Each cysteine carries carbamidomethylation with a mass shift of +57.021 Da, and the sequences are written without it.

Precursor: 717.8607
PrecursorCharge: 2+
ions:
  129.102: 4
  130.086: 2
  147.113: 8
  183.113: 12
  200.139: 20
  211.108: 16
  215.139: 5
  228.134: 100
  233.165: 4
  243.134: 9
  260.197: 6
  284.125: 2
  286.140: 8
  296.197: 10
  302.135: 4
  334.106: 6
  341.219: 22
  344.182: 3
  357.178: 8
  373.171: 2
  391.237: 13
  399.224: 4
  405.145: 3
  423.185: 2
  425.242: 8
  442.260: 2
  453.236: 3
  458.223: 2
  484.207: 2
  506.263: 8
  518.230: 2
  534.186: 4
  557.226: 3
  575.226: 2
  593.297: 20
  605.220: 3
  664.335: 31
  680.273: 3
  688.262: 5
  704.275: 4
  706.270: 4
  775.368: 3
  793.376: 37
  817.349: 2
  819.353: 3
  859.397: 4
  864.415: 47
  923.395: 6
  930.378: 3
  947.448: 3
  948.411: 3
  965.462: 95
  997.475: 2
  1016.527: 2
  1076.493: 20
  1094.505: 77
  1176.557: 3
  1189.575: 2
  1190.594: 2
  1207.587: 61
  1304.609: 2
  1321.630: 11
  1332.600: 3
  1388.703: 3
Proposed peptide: INLETAEASDMIK (confidence 99%)
Modified residues: none | Calculated monoisotopic mass: 1433.7072 Da | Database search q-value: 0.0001 | Protein: Succinate--CoA ligase [ADP-forming] subunit beta, mitochondrial (LOC113493526, A0A7E5VGA9) | Location: 214-226 | Residues the ladder does not order: none
Annotated peaks:
y1-H2O 129.102
y1-NH3 130.086
y1 147.113
a2 200.139
b2-NH3 211.108
internal LE-CO 215.139
b2 228.134
internal LE 243.134
y2 260.197
internal ETA-H2O 284.125
internal ETA 302.135
internal SDM 334.106
b3 341.219
internal LET 344.182
internal NLE 357.178
internal TAEA 373.171
y3 391.237
internal ASDM 405.145
b4-NH3 453.236
internal NLET 458.223
y4 506.263
y5 593.297
y6 664.335
y7-H2O 775.368
y7 793.376
y8 864.415
y9-H2O 947.448
y9 965.462
y10-H2O 1076.493
y10 1094.505
y11-H2O 1189.575
y11 1207.587
y12-NH3 1304.609
y12 1321.630

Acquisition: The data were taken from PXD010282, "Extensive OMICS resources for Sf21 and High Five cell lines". Organisms in this study: Spodoptera frugiperda and Trichoplusia ni. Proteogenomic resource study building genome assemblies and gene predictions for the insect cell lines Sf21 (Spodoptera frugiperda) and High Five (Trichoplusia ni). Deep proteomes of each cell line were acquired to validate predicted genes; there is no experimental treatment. Protein digestion was performed with trypsin. Where isotope peaks gave a fragment's charge, it was converted to its singly charged m/z.